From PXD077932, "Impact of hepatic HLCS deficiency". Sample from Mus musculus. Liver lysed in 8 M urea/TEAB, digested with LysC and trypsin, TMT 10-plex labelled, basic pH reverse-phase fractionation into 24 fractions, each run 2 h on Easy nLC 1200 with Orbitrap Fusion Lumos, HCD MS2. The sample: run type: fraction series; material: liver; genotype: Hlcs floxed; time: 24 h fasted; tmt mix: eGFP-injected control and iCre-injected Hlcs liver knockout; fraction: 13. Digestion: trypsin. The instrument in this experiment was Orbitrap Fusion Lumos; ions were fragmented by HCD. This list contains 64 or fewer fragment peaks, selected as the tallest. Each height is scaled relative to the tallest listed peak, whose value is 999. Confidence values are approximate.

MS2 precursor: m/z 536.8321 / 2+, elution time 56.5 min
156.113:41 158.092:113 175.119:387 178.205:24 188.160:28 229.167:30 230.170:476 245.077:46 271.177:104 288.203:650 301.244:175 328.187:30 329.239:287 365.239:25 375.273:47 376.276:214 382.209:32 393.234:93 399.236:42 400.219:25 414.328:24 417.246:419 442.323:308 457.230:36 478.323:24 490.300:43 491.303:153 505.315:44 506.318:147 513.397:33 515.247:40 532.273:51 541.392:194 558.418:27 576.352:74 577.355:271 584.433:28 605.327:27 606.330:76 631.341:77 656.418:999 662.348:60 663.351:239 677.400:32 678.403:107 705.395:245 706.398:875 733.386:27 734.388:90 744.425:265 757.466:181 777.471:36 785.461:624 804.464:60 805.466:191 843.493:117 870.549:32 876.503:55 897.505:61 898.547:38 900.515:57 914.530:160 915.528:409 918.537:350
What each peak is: 158.092: y1-NH3; 175.119: y1; 230.170: intact tag; 245.077: internal DE; 271.177: y2-NH3; 288.203: y2; 301.244: a1; 328.187: internal LVD; 329.239: b1; 399.236: y3-H2O; 400.219: y3-NH3; 414.328: a2; 417.246: y3; 442.323: b2; 457.230: internal LVDE; 513.397: a3; 515.247: y4-NH3; 532.273: y4; 541.392: b3; 631.341: y5; 656.418: b4; 744.425: y6; 757.466: a5; 785.461: b5; 870.549: a6; 898.547: b6
Proposed peptide: [+229.1629]-VLVDELR, 99%
Mods: a TMT 6/10/11-plex tag on the N-terminus
Formula: C45[13C]4H86N11[15N]O14
Intensity explained: 55%
Cleavages seen: 6 of 6
Source protein: N-acetylglutamate synthase, mitochondrial (Nags, Q8R4H7)
Residues: 195-201
Species: Mus musculus
Order taken from the database: none
Likely also present: [+229.1629]-YLAEVAAGDDK[+229.1629] [z=3] - 376.276: y1; 491.303: y2; 506.318: b2; 577.355: b3; 606.330: y3; 663.351: y4; 706.398: b4; 734.388: y5; 805.466: b5; 876.503: b6